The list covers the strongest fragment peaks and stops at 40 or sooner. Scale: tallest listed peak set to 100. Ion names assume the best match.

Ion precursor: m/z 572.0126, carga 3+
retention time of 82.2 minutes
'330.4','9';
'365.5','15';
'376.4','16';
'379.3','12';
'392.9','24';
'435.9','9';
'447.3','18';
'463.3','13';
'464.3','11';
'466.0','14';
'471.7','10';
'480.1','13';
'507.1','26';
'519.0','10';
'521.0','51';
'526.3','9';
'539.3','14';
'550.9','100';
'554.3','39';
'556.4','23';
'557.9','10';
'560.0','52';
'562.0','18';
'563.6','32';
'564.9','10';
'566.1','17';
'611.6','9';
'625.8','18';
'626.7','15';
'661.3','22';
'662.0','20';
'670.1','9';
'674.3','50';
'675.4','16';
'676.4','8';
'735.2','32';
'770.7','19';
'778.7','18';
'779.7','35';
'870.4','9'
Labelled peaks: 521.0 (b6(2+)) | 674.3 (y6) | 735.2 (b10(2+)) | 661.3 (b9(2+)) | 770.7 (b11(2+)) | 625.8 (b8(2+)) | 566.1 (precursor-H2O(3+)) | 675.4 (y6 iso1) | 379.3 (b4(2+)) | 870.4 (b5) | 435.9 (b5(2+))
Ranking: {"[TMT6plex]-LREELK[Acetyl]PIAFAR": "confident, 99%"}
Mods: a TMT 6/10/11-plex tag on the N-terminus and acetylation on K6
Elemental formula: C76[13C]4H133N20[15N]O20
Monoisotopic mass: 1713.0140 Da
Error: +1.1 ppm
Source protein: Lipoamide acyltransferase component of branched-chain alpha-keto acid dehydrogenase complex, mitochondrial (DBT, P11182)
Residues: 290-301
Protein's organism: Homo sapiens
Neutral mass: 1713.016 Da

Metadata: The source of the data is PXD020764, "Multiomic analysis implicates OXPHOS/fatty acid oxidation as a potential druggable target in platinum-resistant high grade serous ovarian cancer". Biological source: Homo sapiens. The sample: material: cells; health: high grade serous ovarian cancer; extract: acetyl-lysine peptide enrichment (acetylome); multiplexed conditions: cell line pairs (platinum-sensitive and resistant), carboplatin 8 h, 24 h or vehicle, plus bridge channel. The proteins underwent trypsin digestion. Mass spectrometer Orbitrap Fusion, fragmentation CID. The fragment scans are low resolution (about ±0.5 m/z).